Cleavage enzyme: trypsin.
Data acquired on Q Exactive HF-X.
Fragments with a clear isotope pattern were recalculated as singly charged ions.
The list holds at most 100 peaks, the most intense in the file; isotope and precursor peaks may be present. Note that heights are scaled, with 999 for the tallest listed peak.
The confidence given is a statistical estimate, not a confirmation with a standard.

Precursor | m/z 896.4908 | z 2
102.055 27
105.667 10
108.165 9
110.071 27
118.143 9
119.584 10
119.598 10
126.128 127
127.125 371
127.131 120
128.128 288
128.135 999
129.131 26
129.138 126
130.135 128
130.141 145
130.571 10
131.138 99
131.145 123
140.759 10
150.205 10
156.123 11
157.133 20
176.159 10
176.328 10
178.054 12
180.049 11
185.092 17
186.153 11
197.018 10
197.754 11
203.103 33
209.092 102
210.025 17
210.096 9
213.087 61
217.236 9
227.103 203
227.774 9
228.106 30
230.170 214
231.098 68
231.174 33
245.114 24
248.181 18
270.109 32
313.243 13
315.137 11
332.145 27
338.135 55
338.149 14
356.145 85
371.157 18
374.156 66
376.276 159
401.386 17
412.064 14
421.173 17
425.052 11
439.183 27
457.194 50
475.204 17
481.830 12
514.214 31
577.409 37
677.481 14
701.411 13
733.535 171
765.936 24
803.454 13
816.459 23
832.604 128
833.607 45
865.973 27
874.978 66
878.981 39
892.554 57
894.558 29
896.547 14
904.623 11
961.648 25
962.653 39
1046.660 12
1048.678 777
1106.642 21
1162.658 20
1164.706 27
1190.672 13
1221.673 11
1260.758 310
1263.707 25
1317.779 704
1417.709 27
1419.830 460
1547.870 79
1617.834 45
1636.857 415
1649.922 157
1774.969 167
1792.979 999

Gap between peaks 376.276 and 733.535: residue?
The separation is 357.259, consistent with lysine (K) with a TMT 6/10/11-plex tag at residue mass 357.258.

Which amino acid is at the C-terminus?
K (lysine).

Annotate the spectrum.
376.276 (y1) | 733.535 (y2) | 832.604 (y3) | 961.648 (y4) | 1048.678 (y5) | 1260.758 (y7) | 1317.779 (y8) | 1547.870 (y10) | 245.114 (b2) | 374.156 (b3) | 475.204 (b4) | 701.411 (y9-NH3 2+) | 227.103 (b2-H2O) | 356.145 (b3-H2O) | 457.194 (b4-H2O) | 514.214 (b5-H2O) | 185.092 (int. PD-CO) | 203.103 (int. TE-CO) | 213.087 (int. PD) | 231.098 (int. TE) | 270.109 (int. GPD) | 332.145 (int. TET) | 371.157 (int. TGPD) | 102.055 (immonium E) | 230.170 (tag ion) | 126.128 (reporter) | 127.125 (reporter) | 127.131 (reporter) | 128.128 (reporter) | 128.135 (reporter) | 129.131 (reporter) | 129.138 (reporter) | 130.135 (reporter) | 130.141 (reporter) | 131.138 (reporter) | 131.145 (reporter) | 228.106 (b2-H2O 13C) | 231.174 (tag ion 13C) | 833.607 (y3 13C)

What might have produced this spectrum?
  [+42.0106]-TTETGPDSEVK[+229.1629]K[+229.1629] (confidence 99%)

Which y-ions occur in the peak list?
y1, y2, y3, y4, y5, y7, y8 and y10.